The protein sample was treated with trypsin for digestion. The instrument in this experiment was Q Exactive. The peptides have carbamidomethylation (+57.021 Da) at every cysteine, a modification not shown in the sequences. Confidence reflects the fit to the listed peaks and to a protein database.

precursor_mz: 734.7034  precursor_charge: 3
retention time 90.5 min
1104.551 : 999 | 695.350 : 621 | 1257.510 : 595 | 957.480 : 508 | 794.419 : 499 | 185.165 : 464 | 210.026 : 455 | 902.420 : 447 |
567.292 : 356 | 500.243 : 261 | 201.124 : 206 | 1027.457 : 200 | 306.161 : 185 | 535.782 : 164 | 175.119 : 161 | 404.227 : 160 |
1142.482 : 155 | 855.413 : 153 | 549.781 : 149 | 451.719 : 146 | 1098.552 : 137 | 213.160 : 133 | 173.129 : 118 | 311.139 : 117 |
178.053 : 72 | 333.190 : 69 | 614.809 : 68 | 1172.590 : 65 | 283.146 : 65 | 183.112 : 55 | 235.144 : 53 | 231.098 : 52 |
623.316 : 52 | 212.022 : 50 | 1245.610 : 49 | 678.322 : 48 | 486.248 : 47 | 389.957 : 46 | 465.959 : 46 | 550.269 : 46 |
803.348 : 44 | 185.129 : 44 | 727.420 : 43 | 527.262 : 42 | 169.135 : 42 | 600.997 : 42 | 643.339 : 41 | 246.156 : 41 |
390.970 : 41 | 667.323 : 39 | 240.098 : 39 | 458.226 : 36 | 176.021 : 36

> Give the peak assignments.
y1+ +R = 175.119, y2+ +A = 246.156, y3+ +S = 333.190, y4+ +A = 404.227, y5+ +Y = 567.292, y6+ +Q = 695.350, y7+ +V = 794.419, y8+ +Y = 957.480, y9+ +F = 1104.551, b2+ +VT = 201.124, b4+ +EQ = 458.226, b8+ = 902.420, b8++ = 451.719, b9++ +P = 500.243, b10+ +V = 1098.552, b10++ = 549.781, b11+ +F = 1245.610, b11++ = 623.316, y5-NH3+ = 550.269, y6-NH3+ = 678.322, b2-H2O+ = 183.112, a2+ = 173.129, internal TE = 231.098, internal FY-CO = 283.146, internal FY = 311.139

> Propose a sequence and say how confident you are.
VTEQSKDNPVFYVQYASAR
Certainty: 0.90
Other candidates: -

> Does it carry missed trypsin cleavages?
Yes: after K6 (1 in all).